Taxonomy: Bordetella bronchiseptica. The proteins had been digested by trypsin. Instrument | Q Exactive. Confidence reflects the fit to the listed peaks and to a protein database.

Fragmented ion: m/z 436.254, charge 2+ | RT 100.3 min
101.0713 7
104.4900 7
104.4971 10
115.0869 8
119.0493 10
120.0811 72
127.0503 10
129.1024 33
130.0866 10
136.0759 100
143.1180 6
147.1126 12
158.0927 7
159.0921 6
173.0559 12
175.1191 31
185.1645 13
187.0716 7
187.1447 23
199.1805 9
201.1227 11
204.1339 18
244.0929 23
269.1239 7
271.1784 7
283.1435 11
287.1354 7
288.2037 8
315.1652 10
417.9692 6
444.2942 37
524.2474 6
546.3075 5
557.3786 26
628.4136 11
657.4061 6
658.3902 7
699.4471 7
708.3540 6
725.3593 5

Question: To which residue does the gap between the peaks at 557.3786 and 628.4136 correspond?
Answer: Measured gap 71.0350 versus residue mass 71.0371: a match to alanine (A).

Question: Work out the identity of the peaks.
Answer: 175.1191 is y1 | 288.2037 is y2 | 444.2942 is y4 | 557.3786 is y5 | 628.4136 is y6 | 699.4471 is y7 | 173.0559 is b2 | 244.0929 is b3 | 158.0927 is y1-NH3 | 271.1784 is y2-NH3

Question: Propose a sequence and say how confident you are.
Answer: GDAALGVLR [0.99]

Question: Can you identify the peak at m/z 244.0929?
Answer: At m/z 244.0929: b3, corresponding to the first 3 residues (GDA), charge 1+.

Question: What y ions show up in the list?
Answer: y1, y2, y4, y5, y6 and y7.

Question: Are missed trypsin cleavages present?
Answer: Count: 0.